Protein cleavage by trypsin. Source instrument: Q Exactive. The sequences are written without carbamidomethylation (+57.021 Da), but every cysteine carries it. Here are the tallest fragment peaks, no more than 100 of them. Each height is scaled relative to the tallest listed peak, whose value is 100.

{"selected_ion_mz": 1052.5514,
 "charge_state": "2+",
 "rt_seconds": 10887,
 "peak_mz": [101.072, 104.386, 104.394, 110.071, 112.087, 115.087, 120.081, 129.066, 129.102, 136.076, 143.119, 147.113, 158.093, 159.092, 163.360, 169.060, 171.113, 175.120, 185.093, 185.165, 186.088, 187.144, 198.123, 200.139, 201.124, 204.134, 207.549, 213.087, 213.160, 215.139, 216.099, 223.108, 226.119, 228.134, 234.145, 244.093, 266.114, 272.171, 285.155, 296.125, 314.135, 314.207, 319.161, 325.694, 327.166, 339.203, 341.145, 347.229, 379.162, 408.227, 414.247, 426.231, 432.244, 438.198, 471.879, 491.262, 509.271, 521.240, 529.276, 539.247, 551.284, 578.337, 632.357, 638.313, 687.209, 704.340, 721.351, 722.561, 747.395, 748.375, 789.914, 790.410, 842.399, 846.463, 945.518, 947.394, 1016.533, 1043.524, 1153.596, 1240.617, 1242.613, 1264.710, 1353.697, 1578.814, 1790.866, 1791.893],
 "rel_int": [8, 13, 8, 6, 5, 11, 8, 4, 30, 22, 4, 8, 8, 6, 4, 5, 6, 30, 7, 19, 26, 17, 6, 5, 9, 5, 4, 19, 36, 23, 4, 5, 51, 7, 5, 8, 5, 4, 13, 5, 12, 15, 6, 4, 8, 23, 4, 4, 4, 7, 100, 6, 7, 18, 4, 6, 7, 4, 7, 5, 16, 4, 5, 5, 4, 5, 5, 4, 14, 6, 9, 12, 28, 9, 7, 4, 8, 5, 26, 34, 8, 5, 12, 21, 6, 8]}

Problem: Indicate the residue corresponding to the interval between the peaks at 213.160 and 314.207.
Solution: The interval measures 101.047 and matches threonine (T), residue mass 101.048.

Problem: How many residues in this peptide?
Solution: It contains 20 residues.

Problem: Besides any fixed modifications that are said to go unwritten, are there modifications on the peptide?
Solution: No, nothing to report.

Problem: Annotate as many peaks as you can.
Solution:
ion	m/z
immonium Q	101.072
immonium R-NH3	112.087
y1-NH3	158.093
y1	175.120
a2	185.165
b2	213.160
int. TPD-H2O	296.125
int. TPD	314.135
b3	314.207
int. PQL	339.203
int. DPQ	341.145
y4	414.247
int. PDPQ	438.198
y5	529.276
int. PDPQL	551.284
int. PDPQLS	638.313
y15(2+)	789.914
y15(2+) isotope	790.410
y8	842.399
b8-H2O	846.463
y11	1153.596
y12	1240.617
y13	1353.697
y15	1578.814
y17	1790.866

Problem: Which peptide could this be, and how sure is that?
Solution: VLTPDPQLSTPLPSEDPAAR
Match probability: 99%

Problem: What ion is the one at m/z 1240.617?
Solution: mz=1240.617; ion=y12; description=the last 12 residues (STPLPSEDPAAR), charge 1+

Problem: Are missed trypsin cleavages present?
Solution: Zero.

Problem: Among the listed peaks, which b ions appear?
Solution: b2 and b3.